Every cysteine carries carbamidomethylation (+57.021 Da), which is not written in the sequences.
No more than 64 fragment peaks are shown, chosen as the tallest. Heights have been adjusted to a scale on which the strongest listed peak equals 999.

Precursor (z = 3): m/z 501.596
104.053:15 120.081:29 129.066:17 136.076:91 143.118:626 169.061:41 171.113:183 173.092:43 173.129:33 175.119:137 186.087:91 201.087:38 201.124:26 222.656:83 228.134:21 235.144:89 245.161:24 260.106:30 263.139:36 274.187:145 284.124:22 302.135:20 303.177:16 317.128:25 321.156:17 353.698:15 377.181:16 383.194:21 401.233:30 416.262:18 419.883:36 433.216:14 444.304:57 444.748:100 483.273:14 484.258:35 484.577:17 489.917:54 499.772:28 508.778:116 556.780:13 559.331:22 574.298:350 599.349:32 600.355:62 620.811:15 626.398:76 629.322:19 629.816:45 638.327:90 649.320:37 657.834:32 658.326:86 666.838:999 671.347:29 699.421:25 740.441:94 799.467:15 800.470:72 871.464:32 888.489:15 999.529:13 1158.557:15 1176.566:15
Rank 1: GLGQMQSIEDLRR - 99%
Theoretical neutral mass: 1501.7671 Da
Explained intensity: 71%
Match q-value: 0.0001
Protein's organism: Synechocystis sp.
Order not shown by the fragments: G1-L2, I8-E9, L11-R12
What each peak is:
- 104.05: M immonium
- 143.12: a2
- 171.11: b2
- 173.13: SI-CO internal
- 175.12: y1
- 186.09: GQ internal
- 201.12: SI internal
- 222.66: y3++
- 228.13: b3
- 260.11: QM internal
- 317.13: GQM internal
- 401.23: y6++
- 444.30: y3
- 444.75: y7++
- 499.77: y8-H2O++
- 508.78: y8++
- 559.33: y4
- 574.30: y9++
- 629.32: y10-H2O++
- 629.82: y10-NH3++
- 638.33: y10++
- 657.83: y11-H2O++
- 658.33: y11-NH3++
- 666.84: y11++
- 671.35: y5-NH3
- 871.46: y7-NH3
- 888.49: y7
- 999.53: y8-NH3

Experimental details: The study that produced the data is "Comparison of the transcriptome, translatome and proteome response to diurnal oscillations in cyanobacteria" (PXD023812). Source species: Synechocystis sp. PCC 6803 substr. GT-I. Recorded for this sample: strain: PCC 6803 substrain GT-I; material: cells; medium: BG-11; setting: turbidostat photobioreactor, artificial day-night light regime, 7% CO2. The peptides come from proteins digested with trypsin. Precursors were fragmented using HCD; instrument: Q Exactive HF.